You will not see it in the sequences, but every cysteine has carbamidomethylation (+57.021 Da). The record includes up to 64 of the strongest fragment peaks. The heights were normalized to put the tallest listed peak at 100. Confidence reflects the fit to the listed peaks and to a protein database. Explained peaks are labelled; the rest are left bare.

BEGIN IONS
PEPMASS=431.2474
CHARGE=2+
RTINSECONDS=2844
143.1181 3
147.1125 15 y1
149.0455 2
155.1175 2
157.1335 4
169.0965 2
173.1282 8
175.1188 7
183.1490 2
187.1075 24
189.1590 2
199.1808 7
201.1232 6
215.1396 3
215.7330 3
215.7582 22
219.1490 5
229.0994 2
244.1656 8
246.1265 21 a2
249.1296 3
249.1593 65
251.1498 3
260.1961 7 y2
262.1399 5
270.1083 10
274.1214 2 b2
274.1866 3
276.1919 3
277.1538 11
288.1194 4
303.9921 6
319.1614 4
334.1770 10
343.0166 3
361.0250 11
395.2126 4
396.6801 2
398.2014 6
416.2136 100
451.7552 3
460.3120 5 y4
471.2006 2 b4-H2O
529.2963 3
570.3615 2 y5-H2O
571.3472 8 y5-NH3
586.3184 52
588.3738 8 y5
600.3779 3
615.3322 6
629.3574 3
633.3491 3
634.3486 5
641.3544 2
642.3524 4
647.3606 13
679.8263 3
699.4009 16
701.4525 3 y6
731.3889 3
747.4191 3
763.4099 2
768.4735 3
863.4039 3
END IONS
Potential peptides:
#1 CIQSILK (fairly high)
PTMs: only the fixed ones
Backbone bonds with an ion: 5 of 6
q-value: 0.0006
From protein: Nucleoporin 88 (NUP88, F6R672)
Residues: 726-732
Taxon: Bos taurus
Measured neutral mass: 860.480 Da
Residues whose order the peaks leave open: S4-I5
Probable second peptide in the scan: YLGIPGDK/2 at m/z 431.74, with 262.1399 = y2, 277.1538 = b2, 319.1614 = y3, 334.1770 = b3, 416.2136 = y4, 529.2963 = y5, 586.3184 = y6, 699.4009 = y7

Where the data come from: Organism of origin: Bos taurus. The sample: material: testes parenchyma. Protease: trypsin. Which instrument and fragmentation? Q Exactive and HCD.